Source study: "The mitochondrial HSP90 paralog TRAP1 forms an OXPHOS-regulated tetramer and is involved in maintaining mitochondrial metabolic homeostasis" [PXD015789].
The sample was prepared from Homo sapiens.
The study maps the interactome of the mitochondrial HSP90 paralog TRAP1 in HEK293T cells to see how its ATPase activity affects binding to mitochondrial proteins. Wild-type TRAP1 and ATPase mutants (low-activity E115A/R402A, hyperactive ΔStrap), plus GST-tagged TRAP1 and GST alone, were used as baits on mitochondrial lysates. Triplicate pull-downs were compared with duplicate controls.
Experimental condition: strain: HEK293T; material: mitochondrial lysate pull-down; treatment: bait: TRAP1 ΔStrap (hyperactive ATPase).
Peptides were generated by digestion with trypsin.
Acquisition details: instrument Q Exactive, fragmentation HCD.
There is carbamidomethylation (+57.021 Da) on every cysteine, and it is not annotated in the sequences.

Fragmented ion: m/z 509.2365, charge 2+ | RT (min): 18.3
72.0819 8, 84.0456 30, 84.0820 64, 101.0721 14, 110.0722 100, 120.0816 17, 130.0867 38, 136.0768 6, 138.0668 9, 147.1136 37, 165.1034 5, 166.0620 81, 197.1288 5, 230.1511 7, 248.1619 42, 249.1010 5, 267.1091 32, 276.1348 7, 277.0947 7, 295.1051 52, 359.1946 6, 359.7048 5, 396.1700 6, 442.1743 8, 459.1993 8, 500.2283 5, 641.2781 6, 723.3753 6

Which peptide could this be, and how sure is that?
1. (+27.99)-HEFQAETK [90%]

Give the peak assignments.
84.05 immonium E-H2O | 84.08 immonium K-NH3 | 101.07 immonium Q | 110.07 immonium H | 120.08 immonium F | 130.09 y1-NH3+ | 138.07 a1+ | 147.11 y1+ | 166.06 b1+ | 230.15 y2-H2O+ | 248.16 y2+ | 267.11 a2+ | 276.13 FQ internal | 277.09 b2-H2O+ | 295.11 b2+ | 359.19 y3-H2O+ | 442.17 b3+ | 500.23 p-H2O++ | 723.38 y6+

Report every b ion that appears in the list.
b1, b2 and b3.

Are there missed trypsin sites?
Zero missed sites.